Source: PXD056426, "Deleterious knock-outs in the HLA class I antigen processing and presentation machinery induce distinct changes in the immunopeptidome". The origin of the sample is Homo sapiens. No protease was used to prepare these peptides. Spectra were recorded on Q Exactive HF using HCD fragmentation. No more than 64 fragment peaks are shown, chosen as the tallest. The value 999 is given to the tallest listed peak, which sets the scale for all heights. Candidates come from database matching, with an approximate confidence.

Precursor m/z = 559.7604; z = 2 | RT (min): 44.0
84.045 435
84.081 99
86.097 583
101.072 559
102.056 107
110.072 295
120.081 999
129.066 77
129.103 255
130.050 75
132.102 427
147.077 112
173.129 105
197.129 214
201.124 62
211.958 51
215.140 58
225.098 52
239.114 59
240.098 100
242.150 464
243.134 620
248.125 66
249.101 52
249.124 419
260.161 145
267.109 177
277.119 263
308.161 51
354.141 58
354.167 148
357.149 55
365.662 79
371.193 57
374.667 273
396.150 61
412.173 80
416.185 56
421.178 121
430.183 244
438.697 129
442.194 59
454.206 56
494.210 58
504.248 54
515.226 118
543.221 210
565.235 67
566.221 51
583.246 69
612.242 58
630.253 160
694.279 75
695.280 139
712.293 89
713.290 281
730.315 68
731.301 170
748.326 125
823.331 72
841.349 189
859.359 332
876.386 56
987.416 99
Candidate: FEEHSTQQL
ID confidence: 0.99
Alternatives: none
Calculated monoisotopic mass: 1117.5040 Da
Explained intensity: 72%
Bond coverage: 6 of 8
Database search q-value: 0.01
Order not fixed by the main ion series: F1-E2, E3-H4
Fragment assignments:
y1 132.102
y2 260.161
b2 277.119
b4 543.221
b5 630.253
b6 731.301
b7 859.359
b7++ 430.183
b8 987.416
b8++ 494.210
y2-H2O 242.150
y2-NH3 243.134
y3-NH3 371.193
b5-H2O 612.242
b6-H2O 713.290
b6-H2O++ 357.149
b7-H2O 841.349
b7-H2O++ 421.178
a2 249.124
a4 515.226
int HS 225.098
int EH-CO 239.114
int EH 267.109
int EHS 354.141
int EEH 396.150
int HSTQ 454.206
imm(E-H2O) 84.045
imm(L/I) 86.097
imm(Q) 101.072
imm(E) 102.056
imm(H) 110.072
imm(F) 120.081